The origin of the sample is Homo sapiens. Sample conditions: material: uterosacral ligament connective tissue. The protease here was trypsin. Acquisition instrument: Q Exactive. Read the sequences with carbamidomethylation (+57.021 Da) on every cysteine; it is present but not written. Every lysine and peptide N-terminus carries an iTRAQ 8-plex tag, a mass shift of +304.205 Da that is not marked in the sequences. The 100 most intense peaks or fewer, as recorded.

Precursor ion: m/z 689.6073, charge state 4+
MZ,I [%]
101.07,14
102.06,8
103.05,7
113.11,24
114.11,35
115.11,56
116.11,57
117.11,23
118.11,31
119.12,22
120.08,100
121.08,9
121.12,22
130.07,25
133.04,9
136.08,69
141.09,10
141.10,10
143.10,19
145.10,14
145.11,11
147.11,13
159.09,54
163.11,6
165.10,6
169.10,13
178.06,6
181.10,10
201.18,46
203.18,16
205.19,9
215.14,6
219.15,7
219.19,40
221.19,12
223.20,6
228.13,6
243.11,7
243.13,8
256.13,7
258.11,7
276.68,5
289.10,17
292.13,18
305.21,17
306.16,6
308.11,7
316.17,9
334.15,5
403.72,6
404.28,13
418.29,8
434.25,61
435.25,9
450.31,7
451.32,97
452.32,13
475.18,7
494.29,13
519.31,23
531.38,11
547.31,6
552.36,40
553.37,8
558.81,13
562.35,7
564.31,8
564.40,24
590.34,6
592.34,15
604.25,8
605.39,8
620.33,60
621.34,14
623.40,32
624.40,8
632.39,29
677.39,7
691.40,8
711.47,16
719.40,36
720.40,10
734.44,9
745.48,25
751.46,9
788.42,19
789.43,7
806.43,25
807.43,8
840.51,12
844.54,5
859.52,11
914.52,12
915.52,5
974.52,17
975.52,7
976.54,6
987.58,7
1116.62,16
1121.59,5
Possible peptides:
1) EWVSPAFCQWFVYQATK	high
Molecular formula: C117[13C]14H187N29[15N]2O32S | Share of listed intensity explained: 61% | Backbone bonds with an ion: 11 of 16 | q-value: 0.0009 | Neutral mass: 2754.400 Da | Order taken from the database: P5-A6, C8-V12
Assigned peaks:
451.32  y1
136.08  imm Y
434.25  b1
620.33  b2
116.11  reporter ion
115.11  reporter ion
159.09  imm W
552.36  y2
719.40  b3
114.11  reporter ion
623.40  y3
118.11  reporter ion
806.43  b4
113.11  reporter ion
117.11  reporter ion
119.12  reporter ion
121.12  reporter ion
788.42  b4-18
292.13  int YQ
289.10  int CQ
305.21  cleaved tag
974.52  b6
592.34  a2
621.34  b2 iso1
101.07  imm Q
169.10  int PA
452.32  y1 iso1
914.52  y5
141.10  int PA-28
720.40  b3 iso1
734.44  y4-17
133.04  imm C(cam)
751.46  y4
435.25  b1 iso1
102.06  imm E
624.40  y3 iso1
553.37  y2 iso1
807.43  b4 iso1
691.40  a3
604.25  int PAFCQ
605.39  y3-18
475.18  int CQW
975.52  b6 iso1
789.43  b4-18 iso1
256.13  int SPA
308.11  int FC
276.68  y2^2
915.52  y5 iso1
1121.59  b7
Another precursor seems to contribute: VDLLNQEIEFLK, charge 3, m/z 690.41; its peaks: b2 519.31, y2 564.40, b3 632.39, y3 711.47, b4 745.48, y4 840.51, b5 859.52, b6 987.58, b7 1116.62